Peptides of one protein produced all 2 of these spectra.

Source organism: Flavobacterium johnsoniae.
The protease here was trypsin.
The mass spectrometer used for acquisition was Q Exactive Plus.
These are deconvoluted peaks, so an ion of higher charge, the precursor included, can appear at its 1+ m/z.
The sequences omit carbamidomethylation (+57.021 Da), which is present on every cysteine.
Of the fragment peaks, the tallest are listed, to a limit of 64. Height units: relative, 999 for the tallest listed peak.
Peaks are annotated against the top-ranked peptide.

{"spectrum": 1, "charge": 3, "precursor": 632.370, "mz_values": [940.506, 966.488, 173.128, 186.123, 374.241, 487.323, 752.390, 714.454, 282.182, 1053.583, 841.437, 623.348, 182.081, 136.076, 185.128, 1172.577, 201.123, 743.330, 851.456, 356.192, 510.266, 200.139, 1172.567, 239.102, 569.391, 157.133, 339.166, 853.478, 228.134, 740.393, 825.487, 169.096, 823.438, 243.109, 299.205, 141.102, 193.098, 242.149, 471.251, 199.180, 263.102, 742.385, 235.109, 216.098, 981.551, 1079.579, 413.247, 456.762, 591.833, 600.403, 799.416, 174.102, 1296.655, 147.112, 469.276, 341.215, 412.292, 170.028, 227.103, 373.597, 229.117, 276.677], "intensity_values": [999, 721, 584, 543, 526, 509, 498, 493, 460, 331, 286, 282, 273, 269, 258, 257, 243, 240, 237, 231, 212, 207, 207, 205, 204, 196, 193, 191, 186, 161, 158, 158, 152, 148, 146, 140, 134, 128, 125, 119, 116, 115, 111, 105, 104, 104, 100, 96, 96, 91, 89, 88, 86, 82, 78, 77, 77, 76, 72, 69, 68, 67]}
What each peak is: [(374.241, "y4"), (487.323, "y5 +I"), (600.403, "y6 +I"), (714.454, "y7 +N"), (201.123, "b2 +VT"), (841.437, "b9"), (940.506, "b10 +V"), (1053.583, "b11 +I"), (825.487, "b16++"), (228.134, "y3-H2O"), (413.247, "y8-NH3++"), (823.438, "b9-H2O"), (173.128, "a2"), (299.205, "internal KLG"), (341.215, "internal VIQ"), (356.192, "internal IQN"), (412.292, "internal IKLG"), (469.276, "internal IQNI")]
Proposed peptides:
- VTGPSKPSSVIQNIIKLGG: very strong, 99%

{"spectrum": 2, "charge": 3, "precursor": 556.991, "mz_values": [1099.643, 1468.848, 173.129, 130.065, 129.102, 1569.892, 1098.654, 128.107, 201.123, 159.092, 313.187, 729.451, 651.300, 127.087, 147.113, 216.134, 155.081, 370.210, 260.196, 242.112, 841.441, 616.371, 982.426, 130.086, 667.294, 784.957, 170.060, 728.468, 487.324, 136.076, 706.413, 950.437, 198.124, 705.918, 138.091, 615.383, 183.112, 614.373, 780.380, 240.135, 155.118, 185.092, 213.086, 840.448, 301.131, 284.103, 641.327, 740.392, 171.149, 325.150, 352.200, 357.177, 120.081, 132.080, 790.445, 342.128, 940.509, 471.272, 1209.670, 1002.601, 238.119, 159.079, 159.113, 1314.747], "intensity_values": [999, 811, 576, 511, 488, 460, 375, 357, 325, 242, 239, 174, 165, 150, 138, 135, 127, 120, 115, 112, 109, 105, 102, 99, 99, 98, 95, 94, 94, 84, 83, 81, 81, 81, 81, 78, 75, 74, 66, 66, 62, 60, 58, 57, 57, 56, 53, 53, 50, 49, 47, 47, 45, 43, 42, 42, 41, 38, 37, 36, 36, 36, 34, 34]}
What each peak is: [(147.113, "y1 +K"), (260.196, "y2 +I"), (487.324, "y4 +NI"), (616.371, "y5 +Q(+0.98)"), (729.451, "y6 +I"), (1002.601, "y9 +SSV"), (1099.643, "y10 +P"), (614.373, "y11++ +K"), (1314.747, "y12 +S"), (706.413, "y13++ +P"), (1468.848, "y14 +G"), (1569.892, "y15 +T"), (201.123, "b2 +VT"), (841.441, "b9"), (940.509, "b10 +V"), (129.102, "y1-H2O"), (130.086, "y1-NH3"), (183.112, "b2-H2O"), (240.135, "b3-H2O"), (173.129, "a2"), (127.087, "internal GP-CO"), (155.081, "internal GP"), (159.079, "internal TG"), (185.092, "internal PS"), (198.124, "internal SK-H2O"), (216.134, "internal SK"), (242.112, "internal GPS"), (313.187, "internal PSK"), (357.177, "internal IQ(+0.98)N"), (370.210, "internal GPSK")]
Proposed peptides:
- VTGPSKPSSVIQ(+0.98)NIIK: strong, 85%
- VTGPSKPSSVIQN(+0.98)IIK: very weak, 10%

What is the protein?
SprC (sprC, A1E5U3).

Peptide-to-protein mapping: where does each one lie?
VTGPSKPSSVIQNIIK (394-409), VTGPSKPSSVIQNIIKLGG (394-412).

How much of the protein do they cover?
19 of the 483 residues, or 4%.